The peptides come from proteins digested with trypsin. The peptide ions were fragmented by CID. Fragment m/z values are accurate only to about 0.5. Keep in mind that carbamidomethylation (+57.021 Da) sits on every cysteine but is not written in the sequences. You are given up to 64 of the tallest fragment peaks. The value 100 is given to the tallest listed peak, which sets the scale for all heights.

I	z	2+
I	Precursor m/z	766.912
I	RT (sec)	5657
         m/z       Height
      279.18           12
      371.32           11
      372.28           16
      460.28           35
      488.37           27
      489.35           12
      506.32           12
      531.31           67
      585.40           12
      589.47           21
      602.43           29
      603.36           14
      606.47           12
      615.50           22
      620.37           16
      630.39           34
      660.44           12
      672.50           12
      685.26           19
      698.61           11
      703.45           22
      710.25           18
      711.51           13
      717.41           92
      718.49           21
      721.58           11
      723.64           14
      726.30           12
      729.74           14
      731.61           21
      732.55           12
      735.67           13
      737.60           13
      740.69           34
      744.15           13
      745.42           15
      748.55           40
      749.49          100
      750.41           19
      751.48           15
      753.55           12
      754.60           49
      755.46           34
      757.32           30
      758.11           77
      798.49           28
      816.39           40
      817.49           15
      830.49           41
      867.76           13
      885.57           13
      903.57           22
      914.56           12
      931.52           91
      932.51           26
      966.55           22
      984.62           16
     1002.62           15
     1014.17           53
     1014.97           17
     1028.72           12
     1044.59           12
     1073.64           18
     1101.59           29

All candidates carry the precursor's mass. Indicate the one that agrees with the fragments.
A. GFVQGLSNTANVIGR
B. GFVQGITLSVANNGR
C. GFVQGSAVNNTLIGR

B.

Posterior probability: 99%
Fragment annotation:
- y4, 460.28
- y5, 531.31
- b6-NH3, 585.40
- b6, 602.43
- b6 iso1, 603.36
- y12 2+, 615.50
- y6, 630.39
- b7, 703.45
- y7, 717.41
- y7 iso1, 718.49
- p-H2O 2+, 758.11
- b8-H2O, 798.49
- b8, 816.39
- b8 iso1, 817.49
- y8, 830.49
- b9-H2O, 885.57
- b9, 903.57
- y9-NH3, 914.56
- y9, 931.52
- y9 iso1, 932.51
- b10-H2O, 984.62
- b10, 1002.62
- y10, 1044.59
- b11, 1073.64
- y11, 1101.59